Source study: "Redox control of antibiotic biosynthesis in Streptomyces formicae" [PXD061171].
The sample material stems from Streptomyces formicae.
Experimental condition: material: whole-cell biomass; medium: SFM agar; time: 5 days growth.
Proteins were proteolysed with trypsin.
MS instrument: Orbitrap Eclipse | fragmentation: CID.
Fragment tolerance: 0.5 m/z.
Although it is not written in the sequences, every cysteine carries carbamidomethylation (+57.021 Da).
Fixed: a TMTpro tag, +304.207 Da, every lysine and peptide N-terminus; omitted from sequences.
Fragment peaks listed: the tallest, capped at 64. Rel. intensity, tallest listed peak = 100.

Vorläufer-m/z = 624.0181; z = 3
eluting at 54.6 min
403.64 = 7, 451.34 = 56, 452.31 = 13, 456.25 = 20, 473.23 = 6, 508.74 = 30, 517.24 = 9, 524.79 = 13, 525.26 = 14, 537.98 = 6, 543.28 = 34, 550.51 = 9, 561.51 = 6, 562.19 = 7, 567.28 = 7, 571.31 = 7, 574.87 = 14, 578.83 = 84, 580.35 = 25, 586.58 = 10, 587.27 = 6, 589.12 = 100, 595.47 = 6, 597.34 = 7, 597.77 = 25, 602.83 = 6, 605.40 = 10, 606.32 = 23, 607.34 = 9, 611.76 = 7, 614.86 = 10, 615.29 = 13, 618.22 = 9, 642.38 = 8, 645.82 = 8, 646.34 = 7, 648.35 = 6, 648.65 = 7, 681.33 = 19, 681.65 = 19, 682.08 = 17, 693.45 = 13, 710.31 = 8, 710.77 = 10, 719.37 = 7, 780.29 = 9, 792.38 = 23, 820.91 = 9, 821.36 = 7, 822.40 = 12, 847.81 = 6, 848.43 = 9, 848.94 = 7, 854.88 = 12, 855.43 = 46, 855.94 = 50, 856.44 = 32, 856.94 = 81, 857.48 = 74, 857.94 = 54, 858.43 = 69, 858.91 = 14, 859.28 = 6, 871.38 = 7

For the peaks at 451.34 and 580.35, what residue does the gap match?
For a gap of 129.01, the match is glutamate (E), with residue mass 129.04.

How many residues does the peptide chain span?
10 residues.

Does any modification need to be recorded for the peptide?
Nope.

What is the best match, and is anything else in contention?
SREELEEIEK [0.99]

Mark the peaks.
m/z 451.34: y1 +K
m/z 580.35: y2 +E
m/z 693.45: y3 +I
m/z 822.40: y4 +E
m/z 597.34: y7++ +ELE
m/z 524.79: b6++
m/z 589.12: b7++ +E
m/z 645.82: b8++ +I
m/z 710.31: b9++ +E
m/z 618.22: prec-H2O+++
m/z 452.31: y1 isotope

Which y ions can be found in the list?
y1, y2, y3, y4 and y7.